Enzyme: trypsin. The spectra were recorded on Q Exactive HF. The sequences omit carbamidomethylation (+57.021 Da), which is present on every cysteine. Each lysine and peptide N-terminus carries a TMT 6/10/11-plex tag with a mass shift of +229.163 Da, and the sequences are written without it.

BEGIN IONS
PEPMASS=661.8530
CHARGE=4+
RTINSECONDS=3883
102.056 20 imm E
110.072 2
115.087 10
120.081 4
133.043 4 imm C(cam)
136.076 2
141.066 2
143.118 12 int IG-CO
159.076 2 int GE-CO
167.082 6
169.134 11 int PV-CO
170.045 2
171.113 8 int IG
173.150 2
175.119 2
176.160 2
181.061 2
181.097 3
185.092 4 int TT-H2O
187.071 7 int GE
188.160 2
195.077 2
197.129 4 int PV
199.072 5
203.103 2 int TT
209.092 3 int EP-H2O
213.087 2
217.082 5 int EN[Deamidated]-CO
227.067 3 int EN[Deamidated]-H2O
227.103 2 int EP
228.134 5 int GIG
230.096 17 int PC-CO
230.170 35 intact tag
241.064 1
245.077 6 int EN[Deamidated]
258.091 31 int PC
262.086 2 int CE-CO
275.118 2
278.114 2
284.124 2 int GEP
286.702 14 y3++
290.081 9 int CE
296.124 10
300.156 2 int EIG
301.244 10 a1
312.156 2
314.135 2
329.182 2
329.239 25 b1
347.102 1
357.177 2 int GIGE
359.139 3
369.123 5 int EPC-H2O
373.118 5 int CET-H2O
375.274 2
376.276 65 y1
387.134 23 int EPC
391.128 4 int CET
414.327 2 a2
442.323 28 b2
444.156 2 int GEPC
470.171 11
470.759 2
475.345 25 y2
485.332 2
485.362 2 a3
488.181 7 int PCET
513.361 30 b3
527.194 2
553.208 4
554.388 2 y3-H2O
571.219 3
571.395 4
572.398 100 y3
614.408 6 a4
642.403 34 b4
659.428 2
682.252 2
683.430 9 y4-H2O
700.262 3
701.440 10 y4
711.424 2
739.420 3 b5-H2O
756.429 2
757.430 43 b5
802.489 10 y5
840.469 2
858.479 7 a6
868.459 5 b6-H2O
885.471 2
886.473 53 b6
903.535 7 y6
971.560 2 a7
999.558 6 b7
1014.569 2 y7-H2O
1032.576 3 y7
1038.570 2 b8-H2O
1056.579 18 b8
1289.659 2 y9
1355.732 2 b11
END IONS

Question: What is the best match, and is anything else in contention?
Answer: VLAEN[Deamidated]EIGIGEPCETTEPVK
Estimated probability: 99%

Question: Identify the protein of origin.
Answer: Titin (Ttn, A2ASS6), residues 29228 to 29247.

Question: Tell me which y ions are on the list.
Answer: y1, y2, y3, y4, y5, y6, y7 and y9.

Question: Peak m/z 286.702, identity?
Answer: m/z 286.702 represents y3++, namely the last 3 residues (PVK), charge 2+.

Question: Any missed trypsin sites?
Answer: Missed sites: 0.